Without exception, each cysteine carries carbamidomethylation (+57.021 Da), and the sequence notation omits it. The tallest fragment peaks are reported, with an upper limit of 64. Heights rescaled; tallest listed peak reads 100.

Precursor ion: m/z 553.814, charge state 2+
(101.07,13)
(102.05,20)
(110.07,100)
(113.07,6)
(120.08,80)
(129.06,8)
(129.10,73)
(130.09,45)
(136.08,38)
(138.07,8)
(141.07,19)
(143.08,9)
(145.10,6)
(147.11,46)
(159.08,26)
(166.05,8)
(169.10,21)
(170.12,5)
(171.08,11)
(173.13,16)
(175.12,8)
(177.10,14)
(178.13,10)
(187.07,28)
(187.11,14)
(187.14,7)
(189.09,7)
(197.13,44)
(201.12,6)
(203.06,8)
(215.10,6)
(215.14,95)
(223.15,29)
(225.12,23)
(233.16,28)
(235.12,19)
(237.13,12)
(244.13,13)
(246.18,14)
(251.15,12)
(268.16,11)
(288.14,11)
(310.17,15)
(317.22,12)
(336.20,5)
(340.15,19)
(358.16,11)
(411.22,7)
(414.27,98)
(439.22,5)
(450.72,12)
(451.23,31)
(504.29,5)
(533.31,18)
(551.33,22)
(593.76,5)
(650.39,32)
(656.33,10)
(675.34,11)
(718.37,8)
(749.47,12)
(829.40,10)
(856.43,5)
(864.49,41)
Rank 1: ELDVVHPAVK - 99%
Mods: none; Chemical formula: C50H83N13O15; Theoretical neutral mass: 1105.6132 Da; Explained intensity: 58%; Backbone bonds with an ion: 8 of 9; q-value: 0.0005; Measured neutral mass: 1105.613 Da; Stretches of unproven order: E1-L2
Peak identities:
mz,ion
102.05,a1
110.07,H immonium
129.10,y1-H2O
130.09,y1-NH3
147.11,y1
169.10,internal PA
187.11,internal DV-CO
215.10,internal DV
215.14,a2
225.12,b2-H2O
235.12,internal HP
237.13,internal VH
246.18,y2
268.16,internal PAV
317.22,y3
336.20,internal VVH
340.15,b3-H2O
358.16,b3
414.27,y4
439.22,b4-H2O
451.23,internal DVVH
551.33,y5
650.39,y6
675.34,b6-H2O
749.47,y7
864.49,y8

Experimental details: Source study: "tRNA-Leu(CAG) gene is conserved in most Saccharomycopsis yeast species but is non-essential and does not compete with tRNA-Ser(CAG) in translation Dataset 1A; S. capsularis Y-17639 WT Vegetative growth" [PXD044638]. Derived from Saccharomycopsis capsularis. Recorded for this sample: strain: NRRL Y-17639; genotype: wild type; material: cells; medium: YPD agar; time: vegetative growth, 3 days. Enzyme: trypsin. These spectra were measured on Q Exactive. Where isotope peaks gave a fragment's charge, it was converted to its singly charged m/z.